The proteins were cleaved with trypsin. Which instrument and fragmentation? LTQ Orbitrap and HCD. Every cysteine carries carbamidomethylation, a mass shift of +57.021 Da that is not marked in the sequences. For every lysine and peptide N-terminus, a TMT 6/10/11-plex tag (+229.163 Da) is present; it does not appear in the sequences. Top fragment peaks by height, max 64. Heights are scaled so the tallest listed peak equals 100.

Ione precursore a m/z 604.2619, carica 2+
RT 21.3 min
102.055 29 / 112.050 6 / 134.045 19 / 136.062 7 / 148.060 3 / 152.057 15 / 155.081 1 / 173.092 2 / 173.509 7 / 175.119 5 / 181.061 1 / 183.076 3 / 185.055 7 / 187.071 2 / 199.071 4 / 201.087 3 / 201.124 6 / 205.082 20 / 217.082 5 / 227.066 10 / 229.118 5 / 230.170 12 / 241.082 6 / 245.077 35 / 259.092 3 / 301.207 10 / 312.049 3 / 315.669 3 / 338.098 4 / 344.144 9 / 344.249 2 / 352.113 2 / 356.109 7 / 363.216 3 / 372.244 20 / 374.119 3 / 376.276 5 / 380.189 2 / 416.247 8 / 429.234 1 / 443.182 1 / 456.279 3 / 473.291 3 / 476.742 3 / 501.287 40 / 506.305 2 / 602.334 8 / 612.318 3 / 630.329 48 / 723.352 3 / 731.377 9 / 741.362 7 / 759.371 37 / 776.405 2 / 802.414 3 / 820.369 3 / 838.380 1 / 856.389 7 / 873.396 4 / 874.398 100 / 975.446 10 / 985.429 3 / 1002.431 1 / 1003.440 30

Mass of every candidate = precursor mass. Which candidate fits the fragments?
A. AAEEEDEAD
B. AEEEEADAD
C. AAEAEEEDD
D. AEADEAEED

AAEEEDEAD, candidate A. Matching b and y ions: 9 for A, 4 for B, 4 for C and 3 for D.

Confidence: 99%
Assignments:
mz,ion
134.045,y1+
205.082,y2+
301.207,b1+
372.244,b2+
501.287,b3+
630.329,b4+
759.371,b5+
874.398,b6+
1003.440,b7+
187.071,y2-H2O+
612.318,b4-H2O+
741.362,b5-H2O+
856.389,b6-H2O+
985.429,b7-H2O+
344.249,a2+
473.291,a3+
602.334,a4+
731.377,a5+
975.446,a7+
173.092,internal AE-CO
183.076,internal AE-H2O
201.087,internal AE
217.082,internal ED-CO
227.066,internal ED-H2O
241.082,internal EE-H2O
245.077,internal ED
259.092,internal EE
356.109,internal EED-H2O
374.119,internal EED
102.055,immonium E
230.170,intact tag